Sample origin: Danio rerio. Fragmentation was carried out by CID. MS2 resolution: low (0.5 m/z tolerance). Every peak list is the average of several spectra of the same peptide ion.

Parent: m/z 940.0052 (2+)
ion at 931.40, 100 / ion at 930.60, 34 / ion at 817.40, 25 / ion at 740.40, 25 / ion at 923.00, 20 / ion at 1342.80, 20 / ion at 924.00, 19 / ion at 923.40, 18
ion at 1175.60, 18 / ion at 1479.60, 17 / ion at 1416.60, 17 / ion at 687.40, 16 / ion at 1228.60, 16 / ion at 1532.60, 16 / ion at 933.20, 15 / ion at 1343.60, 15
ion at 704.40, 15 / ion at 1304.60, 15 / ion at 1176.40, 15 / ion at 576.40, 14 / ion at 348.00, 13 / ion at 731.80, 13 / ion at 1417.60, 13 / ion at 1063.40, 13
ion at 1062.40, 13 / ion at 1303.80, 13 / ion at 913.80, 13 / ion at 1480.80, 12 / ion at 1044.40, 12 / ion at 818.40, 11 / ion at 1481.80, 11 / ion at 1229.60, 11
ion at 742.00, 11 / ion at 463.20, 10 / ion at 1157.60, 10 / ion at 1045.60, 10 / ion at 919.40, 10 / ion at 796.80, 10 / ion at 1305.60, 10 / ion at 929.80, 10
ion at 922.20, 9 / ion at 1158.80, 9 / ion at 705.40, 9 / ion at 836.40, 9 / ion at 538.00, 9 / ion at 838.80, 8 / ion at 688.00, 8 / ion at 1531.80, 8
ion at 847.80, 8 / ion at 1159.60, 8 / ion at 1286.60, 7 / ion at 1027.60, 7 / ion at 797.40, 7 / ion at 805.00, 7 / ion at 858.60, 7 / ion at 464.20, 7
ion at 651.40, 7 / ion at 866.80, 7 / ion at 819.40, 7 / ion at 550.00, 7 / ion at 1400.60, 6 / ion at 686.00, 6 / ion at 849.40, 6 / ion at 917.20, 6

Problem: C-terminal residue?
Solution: Residue: lysine (K).

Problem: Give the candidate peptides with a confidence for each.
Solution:
1. NATIHNANILLQIDNSK, 99%

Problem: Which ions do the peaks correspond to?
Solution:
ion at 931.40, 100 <unknown> / ion at 930.60, 34 <y8> / ion at 817.40, 25 <y7> / ion at 740.40, 25 <y13 2+> / ion at 923.00, 20 <unknown> / ion at 1342.80, 20 <y12> / ion at 924.00, 19 <unknown> / ion at 923.40, 18 <unknown>
ion at 1175.60, 18 <b11> / ion at 1479.60, 17 <y13> / ion at 1416.60, 17 <b13> / ion at 687.40, 16 <unknown> / ion at 1228.60, 16 <y11> / ion at 1532.60, 16 <unknown> / ion at 933.20, 15 <unknown> / ion at 1343.60, 15 <unknown>
ion at 704.40, 15 <y6> / ion at 1304.60, 15 <unknown> / ion at 1176.40, 15 <b11 M+1> / ion at 576.40, 14 <y5> / ion at 348.00, 13 <y3> / ion at 731.80, 13 <unknown> / ion at 1417.60, 13 <b13 M+1> / ion at 1063.40, 13 <unknown>
ion at 1062.40, 13 <b10> / ion at 1303.80, 13 <b12> / ion at 913.80, 13 <unknown> / ion at 1480.80, 12 <unknown> / ion at 1044.40, 12 <b10-H2O> / ion at 818.40, 11 <unknown> / ion at 1481.80, 11 <unknown> / ion at 1229.60, 11 <y11 M+1>
ion at 742.00, 11 <unknown> / ion at 463.20, 10 <y4> / ion at 1157.60, 10 <y10 or b11-H2O> / ion at 1045.60, 10 <b10-H2O M+1> / ion at 919.40, 10 <unknown> / ion at 796.80, 10 <y14 2+> / ion at 1305.60, 10 <unknown> / ion at 929.80, 10 <unknown>
ion at 922.20, 9 <unknown> / ion at 1158.80, 9 <unknown> / ion at 705.40, 9 <unknown> / ion at 836.40, 9 <b8> / ion at 538.00, 9 <unknown> / ion at 838.80, 8 <unknown> / ion at 688.00, 8 <unknown> / ion at 1531.80, 8 <b14>
ion at 847.80, 8 <y15 2+> / ion at 1159.60, 8 <unknown> / ion at 1286.60, 7 <b12-NH3> / ion at 1027.60, 7 <unknown> / ion at 797.40, 7 <unknown> / ion at 805.00, 7 <unknown> / ion at 858.60, 7 <unknown> / ion at 464.20, 7 <unknown>
ion at 651.40, 7 <b6> / ion at 866.80, 7 <unknown> / ion at 819.40, 7 <unknown> / ion at 550.00, 7 <unknown> / ion at 1400.60, 6 <unknown> / ion at 686.00, 6 <unknown> / ion at 849.40, 6 <unknown> / ion at 917.20, 6 <unknown>